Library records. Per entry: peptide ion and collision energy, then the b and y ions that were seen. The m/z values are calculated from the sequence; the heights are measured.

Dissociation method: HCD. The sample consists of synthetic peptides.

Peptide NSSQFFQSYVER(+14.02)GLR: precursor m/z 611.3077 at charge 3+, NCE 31
175.119 5 y(1)
202.082 23 b(2)
258.174 2 y(4)^2+
289.114 3 b(3)
345.224 2 y(3)
417.173 2 b(4)
453.761 2 y(7)^2+
497.277 15 y(8)^2+
515.341 3 y(4)
561.307 30 y(9)^2+
564.241 1 b(5)
634.841 77 y(10)^2+
708.375 100 y(11)^2+
772.404 56 y(12)^2+
815.920 100 y(13)^2+
859.436 20 y(14)^2+

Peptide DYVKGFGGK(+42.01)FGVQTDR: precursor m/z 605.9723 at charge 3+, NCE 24
175.119 5 y(1)
260.130 6 y(4)^2+
279.098 16 b(2)
290.146 4 y(2)
309.664 5 y(5)^2+
338.175 4 y(6)^2+
378.166 5 b(3)
391.194 18 y(3)
411.709 32 y(7)^2+
496.762 6 y(8)^2+
497.753 25 b(9)^2+
519.252 58 y(4)
525.272 2 y(9)^2+
553.783 2 y(10)^2+
563.282 2 b(5)
571.287 6 b(10)^2+
599.798 10 b(11)^2+
618.321 23 y(5)
627.317 1 y(11)^2+
649.332 3 b(12)^2+
655.828 3 y(12)^2+
675.342 100 y(6)
710.351 8 b(6)
719.875 15 y(13)^2+
767.372 3 b(7)
769.410 32 y(14)^2+
822.410 74 y(7)
824.394 5 b(8)
994.499 41 b(9)
1141.568 7 b(10)
1198.589 10 b(11)
1297.658 2 b(12)

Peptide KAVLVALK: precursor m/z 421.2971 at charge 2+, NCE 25
147.113 30 y(1)
200.139 8 b(2)
260.197 11 y(2)
299.208 5 b(3)
331.234 13 y(3)
412.292 8 b(4)
430.302 10 y(4)
511.360 7 b(5)
543.386 22 y(5)
582.397 17 b(6)
642.455 54 y(6)
695.481 15 b(7)
713.492 100 y(7)

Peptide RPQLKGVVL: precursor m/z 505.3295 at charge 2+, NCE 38
132.102 16 y(1)
231.170 44 y(2)
254.161 15 b(2)
312.203 5 b(5)^2+
340.714 45 b(6)^2+
382.220 18 b(3)
390.248 50 b(7)^2+
427.279 1 y(8)^2+
439.782 7 b(8)^2+
495.304 51 b(4)
515.355 2 y(5)
623.399 100 b(5)
680.420 76 b(6)
779.489 80 b(7)
878.557 7 b(8)

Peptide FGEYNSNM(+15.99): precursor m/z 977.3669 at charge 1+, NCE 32
166.053 58 y(1)
205.097 48 b(2)
280.096 65 y(2)
334.140 100 b(3)
367.128 43 y(3)
481.171 27 y(4)
497.203 21 b(4)
611.246 19 b(5)
698.278 14 b(6)

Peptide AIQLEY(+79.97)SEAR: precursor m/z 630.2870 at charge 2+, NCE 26
175.119 7 y(1)
185.128 31 b(2)
246.156 13 y(2)
313.187 64 b(3)
375.199 4 y(3)
417.655 24 y(6)^2+
426.271 10 b(4)
462.231 17 y(4)
474.197 4 y(7)^2+
538.226 47 y(8)^2+
555.314 4 b(5)
594.768 6 y(9)^2+
705.260 45 y(5)
798.343 2 b(6)
834.303 61 y(6)
947.387 100 y(7)
1075.446 10 y(8)

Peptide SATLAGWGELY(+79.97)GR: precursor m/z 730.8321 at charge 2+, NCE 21
232.140 11 y(2)
260.124 12 b(3)
373.208 15 b(4)
444.245 30 b(5)
475.170 9 y(3)
501.267 12 b(6)
588.254 5 y(4)
601.274 14 y(10)^2+
651.798 29 y(11)^2+
687.346 19 b(7)
717.297 8 y(5)
744.367 3 b(8)
774.318 70 y(6)
873.410 3 b(9)
960.398 30 y(7)
986.494 3 b(10)
1017.419 100 y(8)
1088.456 42 y(9)
1201.540 4 y(10)
1229.524 5 b(11)

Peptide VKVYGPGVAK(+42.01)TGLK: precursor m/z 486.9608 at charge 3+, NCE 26
147.113 5 y(1)
228.171 6 b(2)
260.197 2 y(2)
294.689 4 y(5)^2+
317.218 6 y(3)
322.692 1 b(6)^2+
327.239 3 b(3)
330.208 22 y(6)^2+
351.203 5 b(7)^2+
379.742 7 y(7)^2+
400.737 4 b(8)^2+
418.266 23 y(4)
456.779 17 y(9)^2+
485.290 10 y(10)^2+
490.302 5 b(4)
521.308 1 b(10)^2+
547.324 12 b(5)
566.822 3 y(11)^2+
588.372 37 y(5)
616.356 2 y(12)^2+
659.409 100 y(6)
680.403 12 y(13)^2+
701.398 45 b(7)
758.477 11 y(7)
800.466 14 b(8)
815.499 23 y(8)
871.504 2 b(9)
912.551 2 y(9)
969.573 3 y(10)

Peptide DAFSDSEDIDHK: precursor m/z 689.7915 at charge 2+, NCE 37
147.113 9 y(1)
187.071 52 b(2)
284.172 100 y(2)
334.140 16 b(3)
399.199 34 y(3)
421.172 4 b(4)
422.196 4 y(7)^2+
479.709 2 y(8)^2+
512.283 22 y(4)
523.225 6 y(9)^2+
596.759 3 y(10)^2+
627.310 21 y(5)
756.352 10 y(6)
843.384 34 y(7)
958.411 30 y(8)
1045.443 51 y(9)
1192.512 7 y(10)

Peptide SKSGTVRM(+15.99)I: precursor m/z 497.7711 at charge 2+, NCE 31
216.134 51 b(2)
279.137 1 y(2)
303.166 9 b(3)
360.188 1 b(4)
432.224 4 b(8)^2+
435.238 4 y(3)
454.255 13 y(8)^2+
534.307 4 y(4)
635.354 5 y(5)
692.376 24 y(6)
716.405 15 b(7)
779.408 100 y(7)

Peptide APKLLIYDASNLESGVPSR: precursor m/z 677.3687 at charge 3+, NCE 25
175.119 3 y(1)
180.106 2 y(3)^2+
262.151 2 y(2)
297.192 2 b(3)
359.204 73 y(3)
366.188 1 y(7)^2+
410.276 4 b(4)
422.730 2 y(8)^2+
457.771 7 b(8)^2+
458.272 11 y(4)
479.751 1 y(9)^2+
493.289 4 b(9)^2+
515.294 39 y(5)
523.360 12 b(5)
536.805 3 b(10)^2+
593.827 13 b(11)^2+
602.326 100 y(6)
636.444 22 b(6)
650.369 12 b(12)^2+
697.831 1 y(13)^2+
714.890 8 b(13)^2+
731.368 86 y(7)
758.406 2 b(14)^2+
786.917 2 b(15)^2+
799.508 6 b(7)
836.451 2 b(16)^2+
844.452 16 y(8)
914.535 8 b(8)
958.495 9 y(9)
985.572 8 b(9)
1045.527 6 y(10)
1072.604 7 b(10)
1116.564 2 y(11)
1186.647 11 b(11)
1231.591 2 y(12)
1299.731 3 b(12)

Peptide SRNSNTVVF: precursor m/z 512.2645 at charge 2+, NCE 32
166.086 37 y(1)
265.155 32 y(2)
330.657 16 b(6)^2+
358.183 3 b(3)
380.191 4 b(7)^2+
559.258 7 b(5)
660.306 64 b(6)
759.374 100 b(7)
858.443 31 b(8)

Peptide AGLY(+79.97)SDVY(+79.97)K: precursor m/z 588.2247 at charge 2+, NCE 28
129.066 3 b(2)
147.113 21 y(1)
242.150 19 b(3)
390.142 34 y(2)
485.180 19 b(4)
489.211 22 y(3)
524.195 100 y(7)^2+
552.706 63 y(8)^2+
604.238 13 y(4)
687.239 2 b(6)
691.270 73 y(5)
786.307 3 b(7)
934.299 95 y(6)
1047.384 12 y(7)
1104.405 6 y(8)

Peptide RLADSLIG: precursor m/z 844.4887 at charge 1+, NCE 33
270.192 3 b(2)
341.230 6 b(3)
456.257 100 b(4)
543.289 6 b(5)
656.373 8 b(6)
769.457 12 b(7)